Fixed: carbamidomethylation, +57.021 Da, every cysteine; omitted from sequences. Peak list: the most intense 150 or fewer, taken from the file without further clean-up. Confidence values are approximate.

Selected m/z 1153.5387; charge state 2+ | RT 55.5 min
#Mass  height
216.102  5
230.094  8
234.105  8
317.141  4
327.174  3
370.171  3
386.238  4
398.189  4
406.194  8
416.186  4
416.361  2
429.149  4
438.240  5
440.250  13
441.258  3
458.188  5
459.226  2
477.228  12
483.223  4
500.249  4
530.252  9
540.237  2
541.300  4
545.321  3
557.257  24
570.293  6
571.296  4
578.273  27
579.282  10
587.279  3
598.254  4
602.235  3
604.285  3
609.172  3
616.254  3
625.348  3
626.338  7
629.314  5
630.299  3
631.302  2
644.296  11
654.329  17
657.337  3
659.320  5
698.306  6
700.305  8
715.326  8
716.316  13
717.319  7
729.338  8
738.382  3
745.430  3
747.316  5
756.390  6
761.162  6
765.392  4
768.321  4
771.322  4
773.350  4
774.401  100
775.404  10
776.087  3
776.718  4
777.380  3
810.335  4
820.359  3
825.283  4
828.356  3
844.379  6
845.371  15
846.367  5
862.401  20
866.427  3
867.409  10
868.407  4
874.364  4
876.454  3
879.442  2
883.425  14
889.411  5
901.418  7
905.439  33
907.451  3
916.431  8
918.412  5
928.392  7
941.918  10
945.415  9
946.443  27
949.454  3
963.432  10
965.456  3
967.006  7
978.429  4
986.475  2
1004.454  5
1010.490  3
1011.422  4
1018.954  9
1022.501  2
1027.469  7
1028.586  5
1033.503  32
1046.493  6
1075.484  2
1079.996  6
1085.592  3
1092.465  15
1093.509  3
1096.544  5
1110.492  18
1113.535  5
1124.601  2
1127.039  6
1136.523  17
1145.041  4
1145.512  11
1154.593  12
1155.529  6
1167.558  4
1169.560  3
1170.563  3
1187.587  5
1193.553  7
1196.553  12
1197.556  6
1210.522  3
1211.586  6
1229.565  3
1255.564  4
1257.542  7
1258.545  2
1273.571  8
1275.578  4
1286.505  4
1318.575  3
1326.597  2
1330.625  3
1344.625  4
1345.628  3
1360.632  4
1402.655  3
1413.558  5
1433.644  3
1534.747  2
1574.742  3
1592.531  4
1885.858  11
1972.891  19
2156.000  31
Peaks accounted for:
| m/z | ion |
|---|---|
| 234.105 | y2 |
| 406.194 | y4 |
| 477.228 | y5 |
| 578.273 | y6 |
| 774.401 | y8 |
| 905.439 | y9 |
| 1033.503 | y10 |
| 1196.553 | y11 |
| 557.257 | b5 |
| 644.296 | b6 |
| 715.326 | b7 |
| 862.401 | b8 |
| 963.432 | b9 |
| 1110.492 | b10 |
| 1273.571 | b11 |
| 216.102 | y2-H2O |
| 317.141 | y3-H2O |
| 459.226 | y5-H2O |
| 756.390 | y8-H2O |
| 1326.597 | y12-NH3 |
| 1574.742 | y14-NH3 |
| 540.237 | b5-NH3 |
| 698.306 | b7-NH3 |
| 844.379 | b8-H2O |
| 845.371 | b8-NH3 |
| 945.415 | b9-H2O |
| 1255.564 | b11-H2O |
| 2156.000 | b20-H2O |
| 1145.041 | prec-NH3(2+) |
| 440.250 | internal PVTAA |
| 458.188 | internal DDNL |
| 541.300 | internal PVTAAT |
| 579.282 | y6+i |
| 775.404 | y8+i |
| 846.367 | b8-NH3+i |
| 1197.556 | y11+i |
Possible peptides:
1. VDDNLSAFTFYQMPVTAATTN: high, 99%
Modifications: none
Theoretical neutral mass: 2305.0573 Da
Error: +2.4 ppm
Bonds covered: 13 of 20
Observed mass: 2305.063 Da
Residues whose order the peaks leave open: V1-L5, P14-V15, A18-T19, T20-N21

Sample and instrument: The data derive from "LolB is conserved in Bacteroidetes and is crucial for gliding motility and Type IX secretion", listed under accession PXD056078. The sample under study is from Flavobacterium johnsoniae. Digest: trypsin. Instrument = timsTOF Pro.